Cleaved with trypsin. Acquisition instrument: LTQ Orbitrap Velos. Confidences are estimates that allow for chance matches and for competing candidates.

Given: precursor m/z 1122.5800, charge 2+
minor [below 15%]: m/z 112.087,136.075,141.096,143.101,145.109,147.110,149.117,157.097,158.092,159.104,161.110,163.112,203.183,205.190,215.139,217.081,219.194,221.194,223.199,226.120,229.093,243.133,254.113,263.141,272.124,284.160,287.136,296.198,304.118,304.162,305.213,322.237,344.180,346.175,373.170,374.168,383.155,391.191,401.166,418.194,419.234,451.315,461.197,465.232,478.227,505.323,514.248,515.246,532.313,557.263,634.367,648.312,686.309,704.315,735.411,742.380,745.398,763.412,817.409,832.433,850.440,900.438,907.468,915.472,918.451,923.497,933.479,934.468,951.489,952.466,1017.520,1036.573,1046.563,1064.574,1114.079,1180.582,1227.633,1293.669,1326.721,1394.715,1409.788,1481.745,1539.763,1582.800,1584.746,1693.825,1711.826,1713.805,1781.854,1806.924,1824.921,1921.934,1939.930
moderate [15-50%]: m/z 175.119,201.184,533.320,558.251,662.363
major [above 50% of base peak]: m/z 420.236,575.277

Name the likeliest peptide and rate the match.
1. (+304.21)-DLETSTLYVTLEPSSER [99%]

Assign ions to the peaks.
420.236 b1; 575.277 y5; 175.119 y1; 662.363 b3; 558.251 y5-NH3; 533.320 b2; 918.451 y8; 933.479 b6-H2O; 1180.582 y10; 1582.800 y14; 951.489 b6; 634.367 a3; 1017.520 y9; 1064.574 b7; 1293.669 y11; 1481.745 y13; 505.323 a2; 763.412 b4; 1394.715 y12; 850.440 b5; 1824.921 y16; 136.075 Imm-Y; 704.315 y6; 1227.633 b8; 1046.563 b7-H2O; 1711.826 y15; 832.433 b5-H2O; 401.166 int(EPSS); 158.092 y1-NH3; 272.124 int(PSS); 817.409 y7; 391.191 y3; 557.263 y5-H2O; 112.087 Imm-R-NH3; 745.398 b4-H2O; 305.213 cleaved tag; 304.162 y2; 1326.721 b9; 1114.079 parent-NH3²⁺; 254.113 int(PSS-H2O); 900.438 y8-H2O; 217.081 int(SE); 215.139 int(TL); 923.497 a6; 461.197 y4-NH3; 374.168 y3-NH3; 243.133 int(LE); 1693.825 y15-H2O; 686.309 y6-H2O; 344.180 int(LET); 287.136 y2-NH3; 1806.924 y16-H2O; 478.227 y4; 263.141 int(YV); 465.232 int(STLY)

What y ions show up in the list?
y1, y2, y3, y4, y5, y6, y7, y8, y9, y10, y11, y12, y13, y14, y15 and y16.

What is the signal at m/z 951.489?
m/z 951.489 = b6; the first 6 residues (DLETST), charge 1+.